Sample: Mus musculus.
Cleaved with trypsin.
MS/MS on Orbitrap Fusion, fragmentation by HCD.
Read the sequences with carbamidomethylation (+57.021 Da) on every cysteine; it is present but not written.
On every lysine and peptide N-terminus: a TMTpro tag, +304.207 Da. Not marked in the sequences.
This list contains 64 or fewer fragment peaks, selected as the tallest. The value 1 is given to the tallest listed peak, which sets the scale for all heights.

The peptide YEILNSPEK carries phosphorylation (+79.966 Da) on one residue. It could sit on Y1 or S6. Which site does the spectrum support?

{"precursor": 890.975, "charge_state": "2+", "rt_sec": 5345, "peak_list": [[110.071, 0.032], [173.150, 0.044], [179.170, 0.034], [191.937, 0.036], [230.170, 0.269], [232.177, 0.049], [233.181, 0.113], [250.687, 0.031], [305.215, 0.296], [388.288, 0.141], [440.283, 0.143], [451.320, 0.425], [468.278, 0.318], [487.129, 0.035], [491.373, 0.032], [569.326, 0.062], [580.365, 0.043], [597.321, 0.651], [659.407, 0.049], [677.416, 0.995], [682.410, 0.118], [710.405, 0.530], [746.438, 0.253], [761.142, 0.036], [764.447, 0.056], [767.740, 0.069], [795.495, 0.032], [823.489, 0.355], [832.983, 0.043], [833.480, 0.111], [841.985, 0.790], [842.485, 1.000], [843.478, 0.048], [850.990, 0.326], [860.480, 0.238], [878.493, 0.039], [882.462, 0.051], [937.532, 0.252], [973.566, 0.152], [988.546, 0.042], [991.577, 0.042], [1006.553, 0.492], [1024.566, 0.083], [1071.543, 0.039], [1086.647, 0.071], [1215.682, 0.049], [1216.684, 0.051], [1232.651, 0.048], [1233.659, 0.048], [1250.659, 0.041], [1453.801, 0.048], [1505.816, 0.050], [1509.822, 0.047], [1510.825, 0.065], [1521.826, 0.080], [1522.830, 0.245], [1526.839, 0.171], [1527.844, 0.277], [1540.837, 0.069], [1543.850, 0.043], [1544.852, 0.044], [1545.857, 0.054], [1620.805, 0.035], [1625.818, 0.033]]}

The site is S6, and the peptide is written YEILNS(ph)PEK. When tested against b2 at 597.321, b3 at 710.405 and b4 at 823.489, the placement at S6 holds and the placement at Y1 does not.

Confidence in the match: very high
Annotation: {"842.485": "prec-H3PO4²⁺ M+1", "677.416": "y3", "841.985": "prec-H3PO4²⁺", "597.321": "b2", "710.405": "b3", "1006.553": "b6-H3PO4", "451.320": "y1", "823.489": "b4", "468.278": "b1", "305.215": "intact tag", "746.438": "y4-H3PO4", "937.532": "b5", "860.480": "y5-H3PO4", "973.566": "y6-H3PO4", "440.283": "a1", "682.410": "a3", "1086.647": "y7-H3PO4", "569.326": "a2", "1216.684": "y8-H3PO4 M+1", "882.462": "prec-NH3²⁺", "659.407": "y3-H2O", "1215.682": "y8-H3PO4", "1233.659": "b8-H3PO4 M+1", "1232.651": "b8-H3PO4", "580.365": "y2", "1071.543": "y6", "795.495": "a4"}